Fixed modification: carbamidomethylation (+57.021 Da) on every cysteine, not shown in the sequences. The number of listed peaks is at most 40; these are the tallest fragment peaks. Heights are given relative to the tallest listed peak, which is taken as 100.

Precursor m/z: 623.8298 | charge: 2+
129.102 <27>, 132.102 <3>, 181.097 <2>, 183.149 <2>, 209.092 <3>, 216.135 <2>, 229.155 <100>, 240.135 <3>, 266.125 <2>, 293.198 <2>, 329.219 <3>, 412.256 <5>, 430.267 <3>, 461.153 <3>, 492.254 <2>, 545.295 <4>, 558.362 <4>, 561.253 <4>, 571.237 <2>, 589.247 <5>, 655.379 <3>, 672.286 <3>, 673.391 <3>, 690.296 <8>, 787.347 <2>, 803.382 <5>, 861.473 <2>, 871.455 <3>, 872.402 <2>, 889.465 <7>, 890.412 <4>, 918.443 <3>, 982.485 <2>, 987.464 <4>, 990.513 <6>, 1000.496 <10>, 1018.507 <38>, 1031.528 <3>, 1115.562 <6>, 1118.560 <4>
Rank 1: KSITKDSEEPL
Reliability: 99%
Not ruled out: none found
PTMs: none | Formula: C53H91N13O21 | Calculated monoisotopic mass: 1245.6452 Da | Error: -0.2 ppm | Bonds covered: 9 of 10 | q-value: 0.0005 | Order taken from the database: S7-E8
Identified fragments: 132.102 is y_1; 216.135 is b_2; 229.155 is y_2; 329.219 is b_3; 412.256 is b_4-H2O; 430.267 is b_4; 461.153 is int DSEE; 558.362 is b_5; 655.379 is b_6-H2O; 673.391 is b_6; 861.473 is a_8; 871.455 is b_8-H2O; 889.465 is b_8; 918.443 is y_8; 990.513 is a_9; 1000.496 is b_9-H2O; 1018.507 is b_9; 1031.528 is y_9; 1115.562 is b_10; 1118.560 is y_10

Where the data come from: The biological source of the sample is Caenorhabditis elegans. Conditions of this sample: strain: syp-4::ha(ie29); gfp::cosa-1(meIs8); genotype: HA-tagged SYP-4, GFP-tagged COSA-1; material: meiotic nuclei from germline; time: young adult (48 hours after L1); medium: peptone-enriched nematode growth medium with E. coli OP50; treatment: bait: anti-HA antibody (SYP-4::HA); extract: anti-HA immunoprecipitation, in-gel digestion. The proteins underwent chymotrypsin digestion.